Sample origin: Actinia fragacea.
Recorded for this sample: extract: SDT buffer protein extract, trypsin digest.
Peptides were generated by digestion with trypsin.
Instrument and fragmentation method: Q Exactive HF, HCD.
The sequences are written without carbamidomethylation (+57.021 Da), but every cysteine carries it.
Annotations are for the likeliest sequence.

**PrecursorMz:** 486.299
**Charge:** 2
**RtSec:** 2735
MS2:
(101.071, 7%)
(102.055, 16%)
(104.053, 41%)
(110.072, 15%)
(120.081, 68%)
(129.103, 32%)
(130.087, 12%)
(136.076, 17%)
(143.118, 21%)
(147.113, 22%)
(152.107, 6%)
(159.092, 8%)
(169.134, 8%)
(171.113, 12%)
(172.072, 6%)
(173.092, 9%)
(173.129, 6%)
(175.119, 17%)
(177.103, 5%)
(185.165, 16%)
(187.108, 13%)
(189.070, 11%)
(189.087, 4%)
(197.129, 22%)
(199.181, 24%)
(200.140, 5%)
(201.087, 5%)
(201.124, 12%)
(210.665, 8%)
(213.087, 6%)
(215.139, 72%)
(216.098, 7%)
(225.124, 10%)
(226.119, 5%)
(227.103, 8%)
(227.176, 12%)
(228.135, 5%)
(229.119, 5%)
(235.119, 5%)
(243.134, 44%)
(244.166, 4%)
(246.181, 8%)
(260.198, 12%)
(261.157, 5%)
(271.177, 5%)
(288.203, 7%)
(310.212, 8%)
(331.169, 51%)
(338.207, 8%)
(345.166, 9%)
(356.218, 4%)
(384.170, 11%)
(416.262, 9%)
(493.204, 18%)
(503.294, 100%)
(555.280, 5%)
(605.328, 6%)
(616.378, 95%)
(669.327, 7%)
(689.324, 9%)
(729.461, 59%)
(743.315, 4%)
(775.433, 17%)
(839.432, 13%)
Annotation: Imm-Q = 101.071, a1 = 102.055, int IS-28 = 173.129, y1 = 175.119, int LL-28 = 199.181, int IS = 201.124, a2 = 215.139, int SQ = 216.098, b2-18 = 225.124, int LL = 227.176, b2 = 243.134, y2-17 = 271.177, y2 = 288.203, b3-18 = 338.207, b3 = 356.218, y3 = 416.262, y4 = 503.294, y5 = 616.378, y6 = 729.461
Best match: ELLISQLR, 85%; alternatively ELIISQLR, 15%
These differ only by I and L, which have the same mass.
Molecular formula: C43H78N12O13; Bonds covered: 6 of 7; Measured neutral mass: 970.583 Da; Residues whose order the peaks leave open: E1-L2